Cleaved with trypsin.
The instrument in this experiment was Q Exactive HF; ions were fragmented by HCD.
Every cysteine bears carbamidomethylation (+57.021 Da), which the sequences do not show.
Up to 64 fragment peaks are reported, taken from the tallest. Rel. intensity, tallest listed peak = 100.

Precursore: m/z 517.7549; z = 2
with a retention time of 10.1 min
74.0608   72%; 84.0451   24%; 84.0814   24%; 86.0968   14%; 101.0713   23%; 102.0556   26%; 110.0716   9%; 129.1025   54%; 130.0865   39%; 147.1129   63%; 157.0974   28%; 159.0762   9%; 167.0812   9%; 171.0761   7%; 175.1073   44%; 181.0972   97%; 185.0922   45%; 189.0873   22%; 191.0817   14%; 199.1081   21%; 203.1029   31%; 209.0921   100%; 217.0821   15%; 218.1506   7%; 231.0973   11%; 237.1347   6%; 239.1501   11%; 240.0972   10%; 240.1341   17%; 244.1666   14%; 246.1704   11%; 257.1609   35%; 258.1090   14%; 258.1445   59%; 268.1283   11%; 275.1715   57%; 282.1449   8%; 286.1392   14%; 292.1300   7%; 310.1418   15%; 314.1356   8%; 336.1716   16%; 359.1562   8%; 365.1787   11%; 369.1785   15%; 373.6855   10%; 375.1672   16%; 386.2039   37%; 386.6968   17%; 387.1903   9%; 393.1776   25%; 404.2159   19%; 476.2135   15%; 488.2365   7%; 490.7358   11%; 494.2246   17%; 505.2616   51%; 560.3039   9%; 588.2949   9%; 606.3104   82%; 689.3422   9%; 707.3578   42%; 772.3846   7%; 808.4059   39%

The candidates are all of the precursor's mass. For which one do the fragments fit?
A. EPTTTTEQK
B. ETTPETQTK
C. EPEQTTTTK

Chosen: A (EPTTTTEQK). Matched b and y ions by option: 7 for A, 3 for B and 2 for C.

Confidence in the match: firm
Matched peaks: 147.11 = y1 +K, 275.17 = y2 +Q, 404.22 = y3 +E, 505.26 = y4 +T, 606.31 = y5 +T, 707.36 = y6 +T, 808.41 = y7 +T, 129.10 = y1-H2O, 130.09 = y1-NH3, 257.16 = y2-H2O, 258.14 = y2-NH3, 386.20 = y3-H2O, 387.19 = y3-NH3, 488.24 = y4-NH3, 588.29 = y5-H2O, 689.34 = y6-H2O, 209.09 = b2-H2O, 310.14 = b3-H2O, 102.06 = a1, 199.11 = a2, 175.11 = int(TT-CO), 185.09 = int(TT-H2O), 203.10 = int(TT), 231.10 = int(TE), 240.10 = int(EQ-H2O), 258.11 = int(EQ), 359.16 = int(TEQ), 74.06 = T immonium, 84.05 = E-H2O immonium, 84.08 = K-NH3 immonium, 101.07 = Q immonium